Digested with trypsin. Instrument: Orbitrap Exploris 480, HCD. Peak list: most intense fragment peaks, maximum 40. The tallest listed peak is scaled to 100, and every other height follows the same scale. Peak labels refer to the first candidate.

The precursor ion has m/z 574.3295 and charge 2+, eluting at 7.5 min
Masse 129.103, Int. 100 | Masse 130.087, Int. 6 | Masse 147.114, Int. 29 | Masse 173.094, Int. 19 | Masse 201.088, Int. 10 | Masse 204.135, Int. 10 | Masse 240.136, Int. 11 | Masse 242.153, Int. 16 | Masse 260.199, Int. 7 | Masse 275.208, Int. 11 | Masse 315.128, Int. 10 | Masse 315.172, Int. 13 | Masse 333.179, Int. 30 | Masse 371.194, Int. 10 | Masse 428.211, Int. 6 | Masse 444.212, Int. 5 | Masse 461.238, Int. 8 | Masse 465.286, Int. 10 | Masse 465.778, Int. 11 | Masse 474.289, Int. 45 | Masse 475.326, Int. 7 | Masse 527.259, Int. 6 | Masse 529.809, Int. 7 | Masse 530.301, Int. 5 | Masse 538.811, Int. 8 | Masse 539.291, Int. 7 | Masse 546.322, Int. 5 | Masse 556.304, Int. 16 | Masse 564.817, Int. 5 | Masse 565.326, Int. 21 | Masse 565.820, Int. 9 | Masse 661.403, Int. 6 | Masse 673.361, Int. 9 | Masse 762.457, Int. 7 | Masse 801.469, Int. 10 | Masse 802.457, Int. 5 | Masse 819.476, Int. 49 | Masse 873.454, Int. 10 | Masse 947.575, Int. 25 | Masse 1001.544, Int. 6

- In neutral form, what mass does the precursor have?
  It comes to 1146.644 Da, via (m/z − 1.00728) × 2.

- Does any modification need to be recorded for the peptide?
  Nope.

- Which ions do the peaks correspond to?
  y1 +K at 147.11, y2 +K at 275.21, y4 +TV at 475.33, y5 +W at 661.40, y6 +T at 762.46, y7 +G at 819.48, y8 +K at 947.58, y8^2+ at 474.29, y9^2+ +E at 538.81, b2 +AE at 201.09, b8 at 873.45, b9 +K at 1001.54, y1-H2O at 129.10, y1-NH3 at 130.09, y7-H2O at 801.47, y7-NH3 at 802.46, y8-H2O^2+ at 465.29, y8-NH3^2+ at 465.78, y9-H2O^2+ at 529.81, y9-NH3^2+ at 530.30, a2 at 173.09, precursor-H2O^2+ at 565.33, precursor-NH3^2+ at 565.82

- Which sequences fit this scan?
  1. AEKGTWTVKK, 99%

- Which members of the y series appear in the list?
  y1, y2, y4, y5, y6, y7, y8 and y9.

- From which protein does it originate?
  Pyridoxal 5'-phosphate synthase subunit PdxS (pdxS, A0A6N7IUA0, Desulfofundulus thermobenzoicus), residues 2 to 11; the same sequence is also encoded elsewhere (other genes: 1).

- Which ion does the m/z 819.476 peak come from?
  m/z 819.476 is identified as y7, representing the last 7 residues (GTWTVKK), charge 1+.

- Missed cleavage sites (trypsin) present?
  The sequence shows 2: after K3 and K9.